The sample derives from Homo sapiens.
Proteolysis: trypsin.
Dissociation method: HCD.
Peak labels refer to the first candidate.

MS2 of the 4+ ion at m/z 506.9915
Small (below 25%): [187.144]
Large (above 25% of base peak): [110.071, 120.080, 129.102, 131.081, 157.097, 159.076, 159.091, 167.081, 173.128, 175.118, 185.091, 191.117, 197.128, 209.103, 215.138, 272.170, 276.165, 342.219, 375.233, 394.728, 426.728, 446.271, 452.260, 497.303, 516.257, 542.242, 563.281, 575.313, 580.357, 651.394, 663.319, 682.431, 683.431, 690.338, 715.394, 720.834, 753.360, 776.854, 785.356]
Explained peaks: 175.118 (y1 +R), 272.170 (y2 +P), 516.257 (y4 +PM(+15.99)), 715.394 (y6 +AK), 426.728 (y7²⁺ +H), 563.281 (y9²⁺ +SW), 663.319 (y11²⁺ +AE), 720.834 (y12²⁺ +D), 785.356 (y13²⁺ +E), 159.076 (b2 +GT), 452.260 (y4-CH4SO), 580.357 (y5-CH4SO), 651.394 (y6-CH4SO), 394.728 (y7-CH4SO²⁺), 753.360 (y13-CH4SO²⁺), 131.081 (a2), 542.242 (int. PSIED), 110.071 (Imm-H), 159.091 (Imm-W)
ID: GTPSIEDAESWHAKPM(+15.99)PR (very strong)
Modifications: oxidation on M16; Mass error: -2.6 ppm; Intensity explained: 48%; Source protein: Transketolase-like protein 1 (TKTL1, P51854); Precursor neutral mass: 2023.937 Da